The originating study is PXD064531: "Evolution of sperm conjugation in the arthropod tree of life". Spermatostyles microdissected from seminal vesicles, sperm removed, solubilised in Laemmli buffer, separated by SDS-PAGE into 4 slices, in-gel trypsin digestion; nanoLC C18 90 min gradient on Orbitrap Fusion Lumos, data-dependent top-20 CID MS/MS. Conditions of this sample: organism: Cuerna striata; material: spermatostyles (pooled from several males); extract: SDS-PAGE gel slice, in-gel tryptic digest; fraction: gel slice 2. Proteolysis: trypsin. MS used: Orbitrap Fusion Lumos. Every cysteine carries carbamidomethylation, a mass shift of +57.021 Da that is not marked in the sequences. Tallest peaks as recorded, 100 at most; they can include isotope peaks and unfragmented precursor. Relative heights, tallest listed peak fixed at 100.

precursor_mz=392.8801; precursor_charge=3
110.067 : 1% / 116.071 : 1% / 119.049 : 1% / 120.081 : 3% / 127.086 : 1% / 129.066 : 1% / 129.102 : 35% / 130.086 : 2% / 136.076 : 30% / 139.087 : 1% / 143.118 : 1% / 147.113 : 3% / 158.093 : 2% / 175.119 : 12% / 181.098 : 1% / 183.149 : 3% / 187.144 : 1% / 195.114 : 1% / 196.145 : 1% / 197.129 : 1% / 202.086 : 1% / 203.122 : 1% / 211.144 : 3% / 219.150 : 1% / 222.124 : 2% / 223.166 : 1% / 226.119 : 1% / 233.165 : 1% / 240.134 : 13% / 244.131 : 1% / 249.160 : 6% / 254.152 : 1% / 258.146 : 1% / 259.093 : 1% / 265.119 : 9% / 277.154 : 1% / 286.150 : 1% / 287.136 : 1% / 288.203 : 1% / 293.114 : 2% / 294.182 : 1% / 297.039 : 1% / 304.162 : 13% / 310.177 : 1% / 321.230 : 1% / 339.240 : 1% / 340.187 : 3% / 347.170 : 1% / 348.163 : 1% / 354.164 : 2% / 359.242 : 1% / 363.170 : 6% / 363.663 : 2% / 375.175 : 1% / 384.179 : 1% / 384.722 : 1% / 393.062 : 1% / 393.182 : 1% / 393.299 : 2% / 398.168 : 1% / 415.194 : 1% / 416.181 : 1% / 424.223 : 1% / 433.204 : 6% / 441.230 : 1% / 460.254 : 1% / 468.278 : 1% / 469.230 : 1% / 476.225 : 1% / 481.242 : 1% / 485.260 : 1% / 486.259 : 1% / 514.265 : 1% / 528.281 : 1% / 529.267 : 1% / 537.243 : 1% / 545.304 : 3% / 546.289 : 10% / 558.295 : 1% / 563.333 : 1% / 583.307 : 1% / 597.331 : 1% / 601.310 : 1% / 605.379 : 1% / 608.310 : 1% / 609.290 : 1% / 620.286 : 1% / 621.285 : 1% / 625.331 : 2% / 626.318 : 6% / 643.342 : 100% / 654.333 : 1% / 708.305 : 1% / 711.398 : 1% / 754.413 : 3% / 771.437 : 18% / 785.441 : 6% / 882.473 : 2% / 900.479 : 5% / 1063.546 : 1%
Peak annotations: 136.076 is immonium Y | 158.093 is y1-NH3 | 175.119 is y1 | 183.149 is internal PL-CO | 211.144 is internal PL | 240.134 is internal EK-H2O | 249.160 is a2 | 258.146 is internal EK | 259.093 is internal EE | 265.119 is internal YE-CO | 277.154 is b2 | 286.150 is y2-H2O | 287.136 is y2-NH3 | 293.114 is internal YE | 304.162 is y2 | 339.240 is internal KPL | 340.187 is internal PLE | 415.194 is y3-H2O | 416.181 is y3-NH3 | 433.204 is y3 | 469.230 is internal PLEE | 528.281 is y4-H2O | 529.267 is y4-NH3 | 546.289 is y4 | 625.331 is y5-H2O | 626.318 is y5-NH3 | 643.342 is y5 | 754.413 is y6-NH3 | 771.437 is y6 | 882.473 is y7-H2O | 900.479 is y7 | 1063.546 is y8
First choice: LYEKPLEER - 99%
Calculated monoisotopic mass: 1175.6186 Da | Matched intensity: 71% | Cleavages seen: 8 of 8 | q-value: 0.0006 | Observed mass: 1175.618 Da | Residues the ladder does not order: none